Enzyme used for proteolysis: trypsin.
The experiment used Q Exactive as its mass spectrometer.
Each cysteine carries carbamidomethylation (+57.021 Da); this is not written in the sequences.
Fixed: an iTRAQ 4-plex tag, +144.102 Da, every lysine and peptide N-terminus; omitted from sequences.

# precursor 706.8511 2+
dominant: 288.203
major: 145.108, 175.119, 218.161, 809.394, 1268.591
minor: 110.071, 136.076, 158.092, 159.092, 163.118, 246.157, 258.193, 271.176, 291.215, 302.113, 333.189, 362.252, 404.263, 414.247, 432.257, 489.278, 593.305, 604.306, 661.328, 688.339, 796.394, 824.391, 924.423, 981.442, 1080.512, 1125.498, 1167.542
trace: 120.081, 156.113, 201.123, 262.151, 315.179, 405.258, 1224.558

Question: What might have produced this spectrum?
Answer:
- TSVGDGYWDLR, near certain, 99%

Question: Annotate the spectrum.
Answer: 288.203 y2, 809.394 y6, 175.119 y1, 145.108 whole tag, 218.161 a1, 981.442 y8, 1167.542 y10, 604.306 b5, 333.189 b2, 159.092 imm W, 246.157 b1, 661.328 b6, 404.263 a3, 271.176 y2-NH3, 136.076 imm Y, 158.092 y1-NH3, 824.391 b7, 432.257 b3, 796.394 a7, 1080.512 y9, 302.113 int(WD), 414.247 b3-H2O, 1125.498 b9, 489.278 b4, 924.423 y7, 315.179 b2-H2O

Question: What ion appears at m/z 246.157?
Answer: The annotation at m/z 246.157 is b1, which stands for the first residue (T), charge 1+.